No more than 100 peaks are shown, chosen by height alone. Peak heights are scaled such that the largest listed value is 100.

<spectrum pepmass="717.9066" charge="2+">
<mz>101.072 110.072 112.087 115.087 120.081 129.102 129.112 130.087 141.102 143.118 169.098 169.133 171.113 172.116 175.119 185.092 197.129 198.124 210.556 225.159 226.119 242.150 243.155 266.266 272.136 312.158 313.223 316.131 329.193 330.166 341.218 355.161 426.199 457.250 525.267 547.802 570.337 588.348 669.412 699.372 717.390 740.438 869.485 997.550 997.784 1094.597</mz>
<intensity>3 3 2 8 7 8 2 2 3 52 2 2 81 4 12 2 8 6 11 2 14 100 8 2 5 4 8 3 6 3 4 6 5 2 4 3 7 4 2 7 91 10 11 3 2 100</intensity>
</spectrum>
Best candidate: AVAVPQEAVIQGPR (confidence 99%)
Modified residues: none | Molecular formula: C63H107N19O19 | Monoisotopic mass: 1433.7991 Da | Error: -0.3 ppm | Intensity explained: 73% | Cleavages seen: 11 of 13 | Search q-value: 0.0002 | Precursor neutral mass: 1433.799 Da
Fragment assignments: y10 (1094.597); b3 (242.150); b2 (171.113); a2 (143.118); int PQ (226.119); y1 (175.119); y8 (869.485); y7 (740.438); b3 13C (243.155); a4 (313.223); int VP (197.129); y5 (570.337); y3 (329.193); int PQ-CO (198.124); int PQE (355.161); int PQEA (426.199); b4 (341.218); int PQEAV (525.267); b2 13C (172.116); y9 (997.550); y10²⁺ (547.802); Imm-Q (101.072); Imm-R-NH3 (112.087); y4 (457.250); int VP-CO (169.133); y6 (669.412); Imm-R (129.112)

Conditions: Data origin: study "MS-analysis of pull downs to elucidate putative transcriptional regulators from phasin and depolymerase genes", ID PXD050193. Sample from Cupriavidus necator H16. Sample conditions: strain: Re2058/pCB113 (derived from H16); material: promoter pull-down eluate from crude protein extract; medium: mineral salts medium with canola oil and urea; treatment: promoter DNA pull-down. The proteins had been digested by trypsin. The mass spectrometer used for acquisition was Q Exactive HF. Fragment peaks have been charge-reduced to 1+ wherever their charge could be determined.